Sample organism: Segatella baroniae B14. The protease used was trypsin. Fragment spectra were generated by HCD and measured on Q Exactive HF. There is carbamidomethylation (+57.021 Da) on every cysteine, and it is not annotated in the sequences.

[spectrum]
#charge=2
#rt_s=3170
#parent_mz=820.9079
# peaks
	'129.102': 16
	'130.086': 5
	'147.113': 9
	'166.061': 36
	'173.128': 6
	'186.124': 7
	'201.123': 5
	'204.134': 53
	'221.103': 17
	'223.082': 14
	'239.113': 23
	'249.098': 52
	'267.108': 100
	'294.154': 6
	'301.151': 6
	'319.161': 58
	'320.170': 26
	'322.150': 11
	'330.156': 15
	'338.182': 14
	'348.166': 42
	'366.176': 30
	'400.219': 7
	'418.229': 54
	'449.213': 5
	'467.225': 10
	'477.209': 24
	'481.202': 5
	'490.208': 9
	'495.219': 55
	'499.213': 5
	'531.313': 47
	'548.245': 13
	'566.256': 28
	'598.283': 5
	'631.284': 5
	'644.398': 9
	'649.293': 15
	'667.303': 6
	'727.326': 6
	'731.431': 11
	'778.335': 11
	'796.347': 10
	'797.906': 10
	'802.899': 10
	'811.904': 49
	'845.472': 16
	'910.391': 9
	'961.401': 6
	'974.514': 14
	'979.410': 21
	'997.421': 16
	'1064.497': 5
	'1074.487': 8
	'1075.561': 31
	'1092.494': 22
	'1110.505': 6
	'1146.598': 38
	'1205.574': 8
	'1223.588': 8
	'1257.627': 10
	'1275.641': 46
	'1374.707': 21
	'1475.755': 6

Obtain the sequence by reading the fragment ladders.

The precursor appears at m/z 820.9079 with charge 2+; its neutral mass is 1639.801 Da.

y series (read from the C-terminus; start 19.018, water plus a proton):
y1 147.113: +128.095 = K
y2 204.134: +57.021 = G
y3 319.161: +115.027 = D
y4 418.229: +99.068 = V
y5 531.313: +113.084 = L/I
y6 644.398: +113.085 = L/I
y7 731.431: +87.033 = S
y8 845.472: +114.041 = N
y9 974.514: +129.042 = E
y10 1075.561: +101.047 = T
y11 1146.598: +71.037 = A
y12 1275.641: +129.043 = E
y13 1374.707: +99.066 = V
y14 1475.755: +101.048 = T
Gap from the last y ion to MH+: 165.05 = H with the terminal +27.99

From the N-terminus, the b series, with one proton (1.007) as its origin:
b1 166.061: +165.054 = H with the terminal +27.99
b2 267.108: +101.047 = T
b3 366.176: +99.068 = V
b4 495.219: +129.043 = E
b5 566.256: +71.037 = A
b6 667.303: +101.047 = T
b7 796.347: +129.044 = E
b8 910.391: +114.044 = N
b9 997.421: +87.030 = S
b10 1110.505: +113.084 = L/I
b11 1223.588: +113.083 = L/I

For the matched peptide, (fo)-HTVEATENSIIVDGK, the calculated mass is 1639.805 Da. Telling L from I takes more than these masses.

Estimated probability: 85%
Identified fragments:
y1-H2O 129.102
y1-NH3 130.086
y1 147.113
b1 166.061
int(TV-CO) 173.128
y2-H2O 186.124
int(TV) 201.123
y2 204.134
a2 239.113
b2-H2O 249.098
b2 267.108
y3-H2O 301.151
y3 319.161
a3 338.182
b3-H2O 348.166
b3 366.176
y4-H2O 400.219
y4 418.229
a4 467.225
b4-H2O 477.209
b9-H2O++ 490.208
b4 495.219
b9++ 499.213
y5 531.313
b5-H2O 548.245
b5 566.256
y6 644.398
b6-H2O 649.293
b6 667.303
y7 731.431
b7-H2O 778.335
b7 796.347
parent-H2O++ 811.904
y8 845.472
b8 910.391
y9 974.514
b9-H2O 979.410
b9 997.421
y10 1075.561
b10-H2O 1092.494
b10 1110.505
y11 1146.598
b11-H2O 1205.574
b11 1223.588
y12-H2O 1257.627
y12 1275.641
y13 1374.707
y14 1475.755